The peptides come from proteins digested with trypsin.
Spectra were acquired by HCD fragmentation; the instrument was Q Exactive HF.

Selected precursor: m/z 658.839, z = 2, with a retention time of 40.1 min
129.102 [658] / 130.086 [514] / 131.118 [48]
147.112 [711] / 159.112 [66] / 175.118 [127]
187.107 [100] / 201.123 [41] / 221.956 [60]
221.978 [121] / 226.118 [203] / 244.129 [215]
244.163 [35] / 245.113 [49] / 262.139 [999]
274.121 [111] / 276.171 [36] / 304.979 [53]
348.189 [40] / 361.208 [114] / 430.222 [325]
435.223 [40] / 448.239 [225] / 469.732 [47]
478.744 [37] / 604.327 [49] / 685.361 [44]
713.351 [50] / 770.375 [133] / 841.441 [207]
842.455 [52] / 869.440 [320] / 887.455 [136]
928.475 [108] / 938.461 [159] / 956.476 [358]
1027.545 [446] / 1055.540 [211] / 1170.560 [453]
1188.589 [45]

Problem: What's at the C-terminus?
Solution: Lysine (K).

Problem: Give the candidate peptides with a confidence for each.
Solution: {"LC[Carbamidomethyl]RPWGVSVDK": "near certain"}

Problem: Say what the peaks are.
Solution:
147.112: y1
262.139: y2
361.208: y3
448.239: y4
604.327: y6
887.455: y8
274.121: b2
430.222: b3
713.351: b5
770.375: b6
869.440: b7
435.223: b7++
956.476: b8
478.744: b8++
1055.540: b9
1170.560: b10
129.102: y1-H2O
130.086: y1-NH3
244.129: y2-H2O
245.113: y2-NH3
938.461: b8-H2O
469.732: b8-H2O++
685.361: a5
841.441: a7
928.475: a8
1027.545: a9
159.112: int VS-CO
187.107: int VS

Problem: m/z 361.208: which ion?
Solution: mz=361.208; ion=y3; description=the last 3 residues (VDK), charge 1+

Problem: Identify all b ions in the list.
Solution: b2, b3, b5, b6, b7, b8, b9 and b10.